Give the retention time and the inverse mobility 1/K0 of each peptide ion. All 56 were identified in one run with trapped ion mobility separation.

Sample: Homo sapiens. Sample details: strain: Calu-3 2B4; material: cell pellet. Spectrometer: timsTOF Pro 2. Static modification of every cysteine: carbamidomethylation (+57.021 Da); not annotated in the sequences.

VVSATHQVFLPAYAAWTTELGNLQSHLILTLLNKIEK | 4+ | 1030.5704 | 57.8 min | 1.225
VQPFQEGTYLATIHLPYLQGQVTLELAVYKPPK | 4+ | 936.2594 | 52.0 min | 1.140
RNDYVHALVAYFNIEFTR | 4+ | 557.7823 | 50.3 min | 0.871
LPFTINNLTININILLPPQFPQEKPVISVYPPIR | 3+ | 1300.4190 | 57.4 min | 1.261
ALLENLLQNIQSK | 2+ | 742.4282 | 48.0 min | 1.055
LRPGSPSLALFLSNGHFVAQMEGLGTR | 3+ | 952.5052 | 47.6 min | 1.060
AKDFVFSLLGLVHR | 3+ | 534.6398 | 47.6 min | 0.859
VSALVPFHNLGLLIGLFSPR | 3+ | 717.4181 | 56.7 min | 1.001
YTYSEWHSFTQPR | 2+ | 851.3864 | 30.2 min | 1.084
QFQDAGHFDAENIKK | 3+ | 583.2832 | 20.8 min | 0.835
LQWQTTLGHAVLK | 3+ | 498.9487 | 36.0 min | 0.818
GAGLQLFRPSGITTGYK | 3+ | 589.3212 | 37.6 min | 0.825
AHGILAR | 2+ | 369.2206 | 11.2 min | 0.747
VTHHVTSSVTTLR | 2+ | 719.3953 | 12.3 min | 0.994
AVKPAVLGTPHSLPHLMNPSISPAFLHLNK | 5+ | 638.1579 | 41.6 min | 1.000
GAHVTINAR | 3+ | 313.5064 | 8.9 min | 0.678
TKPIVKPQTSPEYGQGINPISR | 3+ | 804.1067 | 26.3 min | 0.943
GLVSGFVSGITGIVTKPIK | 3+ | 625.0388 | 49.0 min | 0.949
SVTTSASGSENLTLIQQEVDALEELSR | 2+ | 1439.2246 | 54.9 min | 1.416
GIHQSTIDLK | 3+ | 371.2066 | 16.7 min | 0.737
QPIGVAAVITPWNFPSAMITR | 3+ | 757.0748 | 53.7 min | 0.983
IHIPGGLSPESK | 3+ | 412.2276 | 26.3 min | 0.702
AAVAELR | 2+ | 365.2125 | 15.9 min | 0.753
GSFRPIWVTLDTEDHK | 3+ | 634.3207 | 38.0 min | 0.934
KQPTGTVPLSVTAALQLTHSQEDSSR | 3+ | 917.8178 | 39.0 min | 1.166
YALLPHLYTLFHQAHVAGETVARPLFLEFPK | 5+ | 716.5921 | 51.3 min | 1.025
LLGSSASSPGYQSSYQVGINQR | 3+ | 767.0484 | 33.9 min | 1.030
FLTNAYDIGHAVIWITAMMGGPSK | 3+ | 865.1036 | 56.7 min | 0.953
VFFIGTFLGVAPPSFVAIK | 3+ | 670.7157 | 57.3 min | 0.989
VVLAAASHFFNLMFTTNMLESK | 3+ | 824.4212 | 53.7 min | 1.076
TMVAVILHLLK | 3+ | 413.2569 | 49.5 min | 0.778
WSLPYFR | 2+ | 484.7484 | 43.3 min | 0.823
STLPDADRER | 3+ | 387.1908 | 11.8 min | 0.742
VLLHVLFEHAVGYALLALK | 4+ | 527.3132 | 54.1 min | 0.892
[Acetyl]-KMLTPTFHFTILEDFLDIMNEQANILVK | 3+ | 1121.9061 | 57.1 min | 1.233
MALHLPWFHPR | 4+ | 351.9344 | 39.0 min | 0.730
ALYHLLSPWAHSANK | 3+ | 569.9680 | 32.4 min | 0.864
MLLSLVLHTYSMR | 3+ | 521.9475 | 45.6 min | 0.889
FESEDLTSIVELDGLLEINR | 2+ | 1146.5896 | 55.3 min | 1.261
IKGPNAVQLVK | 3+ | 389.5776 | 21.7 min | 0.797
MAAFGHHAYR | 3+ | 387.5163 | 11.2 min | 0.720
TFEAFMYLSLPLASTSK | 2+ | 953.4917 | 53.7 min | 1.165
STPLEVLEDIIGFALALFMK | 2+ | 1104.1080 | 58.8 min | 1.256
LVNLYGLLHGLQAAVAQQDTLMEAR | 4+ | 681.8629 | 55.6 min | 0.932
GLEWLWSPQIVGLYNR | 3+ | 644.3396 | 54.1 min | 0.909
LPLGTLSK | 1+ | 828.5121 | 27.4 min | 1.177
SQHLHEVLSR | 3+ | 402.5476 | 10.7 min | 0.766
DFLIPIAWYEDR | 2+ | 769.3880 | 53.5 min | 1.042
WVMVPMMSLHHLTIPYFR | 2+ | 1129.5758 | 49.8 min | 1.354
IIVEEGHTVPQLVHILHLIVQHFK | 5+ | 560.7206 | 51.2 min | 0.842
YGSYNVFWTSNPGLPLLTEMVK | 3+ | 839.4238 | 55.5 min | 1.079
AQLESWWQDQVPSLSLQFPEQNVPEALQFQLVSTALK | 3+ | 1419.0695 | 57.9 min | 1.248
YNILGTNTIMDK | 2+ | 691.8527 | 38.2 min | 1.005
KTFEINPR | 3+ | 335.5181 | 15.5 min | 0.692
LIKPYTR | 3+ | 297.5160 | 12.2 min | 0.693
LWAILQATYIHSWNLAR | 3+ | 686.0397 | 50.1 min | 0.961